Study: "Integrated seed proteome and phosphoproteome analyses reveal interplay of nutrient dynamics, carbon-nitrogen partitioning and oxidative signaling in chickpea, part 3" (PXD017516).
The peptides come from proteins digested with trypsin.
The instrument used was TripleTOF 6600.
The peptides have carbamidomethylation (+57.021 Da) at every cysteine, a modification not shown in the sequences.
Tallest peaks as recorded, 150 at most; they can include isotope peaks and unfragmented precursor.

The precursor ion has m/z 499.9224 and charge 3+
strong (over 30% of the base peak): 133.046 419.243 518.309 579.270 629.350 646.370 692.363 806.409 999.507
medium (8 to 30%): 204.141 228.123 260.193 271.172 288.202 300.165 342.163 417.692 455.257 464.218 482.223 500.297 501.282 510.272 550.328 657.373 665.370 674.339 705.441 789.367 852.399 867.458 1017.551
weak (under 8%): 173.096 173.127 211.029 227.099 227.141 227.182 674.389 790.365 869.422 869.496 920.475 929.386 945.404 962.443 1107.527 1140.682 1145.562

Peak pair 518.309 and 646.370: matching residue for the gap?
The spacing of 128.061 matches glutamine (Q), whose residue mass is 128.059.

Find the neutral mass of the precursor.
Computed: 1496.745 Da. Method: (m/z − 1.00728) × 3.

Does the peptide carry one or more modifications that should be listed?
No, nothing to report.

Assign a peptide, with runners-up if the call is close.
GPTPEPLCQVMLR - high

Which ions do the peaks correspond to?
y2+ +LR (288.20) | y3+ +M (419.24) | y4+ +V (518.31) | y5+ +Q (646.37) | y6+ +C (806.41) | y9+ +EPL (1145.56) | b5+ (482.22) | b6+ +P (579.27) | b7+ +L (692.36) | b8+ +C (852.40) | y2-NH3+ (271.17) | y4-H2O+ (500.30) | y5-NH3+ (629.35) | y6-NH3+ (789.37) | y8-NH3+ (999.51) | b5-H2O+ (464.22) | b7-H2O+ (674.34) | b9-H2O+ (962.44) | y6-NH3+ isotope (790.37)

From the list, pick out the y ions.
y2, y3, y4, y5, y6 and y9.

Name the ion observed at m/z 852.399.
The m/z 852.399 peak is b8+, meaning the first 8 residues (GPTPEPLC), charge 1+.

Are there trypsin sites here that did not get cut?
Count: 0.